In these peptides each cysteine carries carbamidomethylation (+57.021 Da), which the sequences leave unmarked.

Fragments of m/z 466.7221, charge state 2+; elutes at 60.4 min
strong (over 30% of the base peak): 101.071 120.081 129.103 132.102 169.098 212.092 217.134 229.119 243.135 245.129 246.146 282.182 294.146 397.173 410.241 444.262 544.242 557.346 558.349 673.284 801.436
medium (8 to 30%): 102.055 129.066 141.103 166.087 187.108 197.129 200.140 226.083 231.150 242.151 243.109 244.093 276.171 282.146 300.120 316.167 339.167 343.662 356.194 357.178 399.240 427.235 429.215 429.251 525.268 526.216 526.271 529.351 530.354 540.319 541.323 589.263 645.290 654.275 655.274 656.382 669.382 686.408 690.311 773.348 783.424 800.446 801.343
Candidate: FPPSDEQL (confidence 99%)
Modified residues: none | Theoretical neutral mass: 931.4287 Da | Intensity explained: 35% | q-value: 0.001 | Precursor neutral mass: 931.430 Da | Residues whose order the peaks leave open: F1-P2, P3-S4
Peak labels:
- imm. Q, 101.071
- imm. E, 102.055
- imm. F, 120.081
- y1, 132.102
- a2, 217.134
- y2-H2O, 242.151
- y2-NH3, 243.135
- b2, 245.129
- internal PPS, 282.146
- internal PSD, 300.120
- internal PPSD, 397.173
- b4, 429.215
- internal PPSDE, 526.216
- b5, 544.242
- a6, 645.290
- internal PPSDEQ, 654.275
- b6-H2O, 655.274
- b6, 673.284
- a7, 773.348
- b7, 801.343

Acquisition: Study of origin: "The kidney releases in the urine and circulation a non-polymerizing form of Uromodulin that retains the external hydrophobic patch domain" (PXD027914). The sample material stems from Homo sapiens. Recorded for this sample: method: Orbitrap Fusion Lumos, chymotrypsin digest, EThcD. Proteolysis was carried out with chymotrypsin. Ions fragmented via HCD.